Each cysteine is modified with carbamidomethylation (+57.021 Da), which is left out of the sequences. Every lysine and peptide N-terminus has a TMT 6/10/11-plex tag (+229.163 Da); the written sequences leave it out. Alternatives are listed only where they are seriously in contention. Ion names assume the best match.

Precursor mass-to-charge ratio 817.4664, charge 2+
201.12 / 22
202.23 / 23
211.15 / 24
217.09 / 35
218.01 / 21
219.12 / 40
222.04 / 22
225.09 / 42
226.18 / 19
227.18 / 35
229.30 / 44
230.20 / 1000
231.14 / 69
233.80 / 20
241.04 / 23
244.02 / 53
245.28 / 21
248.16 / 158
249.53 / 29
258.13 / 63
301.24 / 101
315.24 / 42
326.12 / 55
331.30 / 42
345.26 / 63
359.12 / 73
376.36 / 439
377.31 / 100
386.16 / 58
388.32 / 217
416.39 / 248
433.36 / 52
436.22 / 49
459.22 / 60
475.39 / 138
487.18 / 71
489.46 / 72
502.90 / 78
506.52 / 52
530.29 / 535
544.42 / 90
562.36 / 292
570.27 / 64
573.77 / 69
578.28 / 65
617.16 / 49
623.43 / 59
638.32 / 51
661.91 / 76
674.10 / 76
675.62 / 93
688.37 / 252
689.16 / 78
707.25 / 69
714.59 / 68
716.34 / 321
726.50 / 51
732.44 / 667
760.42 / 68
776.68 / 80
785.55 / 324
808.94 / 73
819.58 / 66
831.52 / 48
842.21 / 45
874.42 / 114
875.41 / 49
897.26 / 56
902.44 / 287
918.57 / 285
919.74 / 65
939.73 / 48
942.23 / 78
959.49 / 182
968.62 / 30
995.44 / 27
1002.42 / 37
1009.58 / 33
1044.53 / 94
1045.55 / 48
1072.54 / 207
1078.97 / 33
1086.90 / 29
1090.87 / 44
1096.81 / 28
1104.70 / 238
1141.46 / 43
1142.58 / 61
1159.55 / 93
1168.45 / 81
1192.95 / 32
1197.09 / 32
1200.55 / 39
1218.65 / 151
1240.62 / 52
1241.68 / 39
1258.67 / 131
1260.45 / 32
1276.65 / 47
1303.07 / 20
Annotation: y5 (732.44) | b2 (530.29) | y1 (376.36) | b3 (716.34) | y3 (562.36) | b4 (902.44) | y6 (918.57) | a3 (688.37) | b1 (416.39) | y7 (1104.70) | a1 (388.32) | b6 (1072.54) | b5 (959.49) | y8 (1218.65) | y2 (475.39) | b8 (1258.67) | a4 (874.42) | y1 isotope (377.31) | a6 (1044.53) | y4 (675.62) | b7 (1159.55) | y3-H2O (544.42) | y6 isotope (919.74) | b7-NH3 (1142.58) | b8-H2O (1240.62)
Peptide: WNWWGLSVK (prob. 0.99)
Formula: C75[13C]8H118N16[15N]2O16; Source protein: Chymotrypsin-like elastase family member 3B (Cela3b, Q9CQ52); Residues: 190-198; Measured neutral mass: 1632.918 Da; Order not shown by the fragments: none

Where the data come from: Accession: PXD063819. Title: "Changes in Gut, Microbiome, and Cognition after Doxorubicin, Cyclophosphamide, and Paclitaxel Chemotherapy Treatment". The sample derives from Mus musculus. The protease here was trypsin. The peptides were measured on Orbitrap Eclipse. Expect fragment mass errors of up to 0.5 m/z.